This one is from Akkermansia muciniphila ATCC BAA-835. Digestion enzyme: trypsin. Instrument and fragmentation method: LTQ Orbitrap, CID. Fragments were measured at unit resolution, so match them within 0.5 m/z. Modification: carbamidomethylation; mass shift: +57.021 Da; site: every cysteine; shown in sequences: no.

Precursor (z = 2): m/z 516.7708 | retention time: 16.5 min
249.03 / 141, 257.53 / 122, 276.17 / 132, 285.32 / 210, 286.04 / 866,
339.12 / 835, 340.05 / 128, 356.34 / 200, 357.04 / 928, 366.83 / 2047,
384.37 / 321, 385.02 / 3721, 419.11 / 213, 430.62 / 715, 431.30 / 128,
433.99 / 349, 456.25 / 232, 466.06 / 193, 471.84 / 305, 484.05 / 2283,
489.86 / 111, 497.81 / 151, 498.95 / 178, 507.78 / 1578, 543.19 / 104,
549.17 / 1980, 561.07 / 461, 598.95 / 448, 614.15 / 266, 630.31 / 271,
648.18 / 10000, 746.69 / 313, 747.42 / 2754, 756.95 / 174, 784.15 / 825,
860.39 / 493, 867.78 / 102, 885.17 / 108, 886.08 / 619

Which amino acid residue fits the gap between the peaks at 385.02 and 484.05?
Measured gap 99.03 versus residue mass 99.07: a match to valine (V).

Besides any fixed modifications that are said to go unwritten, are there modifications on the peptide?
None.

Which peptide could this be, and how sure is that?
GDLVVDSAEK [fairly confident]

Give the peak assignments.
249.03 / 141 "?", 257.53 / 122 "?", 276.17 / 132 "?", 285.32 / 210 "?", 286.04 / 866 "b3",
339.12 / 835 "?", 340.05 / 128 "?", 356.34 / 200 "?", 357.04 / 928 "a4", 366.83 / 2047 "b4-H2O",
384.37 / 321 "?", 385.02 / 3721 "b4", 419.11 / 213 "?", 430.62 / 715 "y8++", 431.30 / 128 "?",
433.99 / 349 "y4", 456.25 / 232 "a5", 466.06 / 193 "?", 471.84 / 305 "?", 484.05 / 2283 "b5",
489.86 / 111 "?", 497.81 / 151 "?", 498.95 / 178 "?", 507.78 / 1578 "parent-H2O++", 543.19 / 104 "?",
549.17 / 1980 "y5", 561.07 / 461 "?", 598.95 / 448 "?", 614.15 / 266 "?", 630.31 / 271 "y6-H2O",
648.18 / 10000 "y6", 746.69 / 313 "?", 747.42 / 2754 "y7", 756.95 / 174 "?", 784.15 / 825 "?",
860.39 / 493 "y8", 867.78 / 102 "?", 885.17 / 108 "?", 886.08 / 619 "b9"

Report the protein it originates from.
DNA-directed RNA polymerase subunit beta (rpoB, B2UQY2), residues 891 to 900.